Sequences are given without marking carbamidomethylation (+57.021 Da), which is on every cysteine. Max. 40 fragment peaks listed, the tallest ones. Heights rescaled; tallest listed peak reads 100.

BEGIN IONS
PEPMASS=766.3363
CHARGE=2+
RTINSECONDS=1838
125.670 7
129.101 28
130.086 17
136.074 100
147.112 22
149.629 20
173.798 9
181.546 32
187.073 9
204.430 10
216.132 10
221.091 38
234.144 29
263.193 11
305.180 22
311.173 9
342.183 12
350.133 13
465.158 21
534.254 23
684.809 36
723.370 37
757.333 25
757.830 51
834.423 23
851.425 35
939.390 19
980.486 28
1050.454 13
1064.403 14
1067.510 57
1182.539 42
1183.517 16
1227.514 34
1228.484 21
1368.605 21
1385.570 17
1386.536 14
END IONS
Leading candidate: YGEDSEQFRDASK (prob. 0.99)
PTMs: none | Formula: C64H94N18O26 | Error: -0.4 ppm | Bonds covered: 10 of 12 | Protein match: Renin receptor (ATP6AP2, O75787) | Residues: 226-238 | Precursor neutral mass: 1530.658 Da | Order taken from the database: F8-D10
What each peak is:
immonium Y	136.074
y9	1067.510
p-17^2+	757.830
y10	1182.539
b2	221.091
y6	723.370
y12^2+	684.809
y7	851.425
b10	1227.514
y2	234.144
y1-18	129.101
y8	980.486
p-18^2+	757.333
y7-17	834.423
y9^2+	534.254
y3	305.180
y1	147.112
b4	465.158
y12	1368.605
b12	1385.570
y1-17	130.086
b3	350.133
y2-18	216.132
internal GE	187.073

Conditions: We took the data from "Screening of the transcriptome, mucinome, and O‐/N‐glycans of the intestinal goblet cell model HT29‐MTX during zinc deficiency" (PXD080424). The sample was obtained from Homo sapiens. The proteins were cleaved with trypsin. Mass spectrometer Orbitrap Eclipse, fragmentation HCD.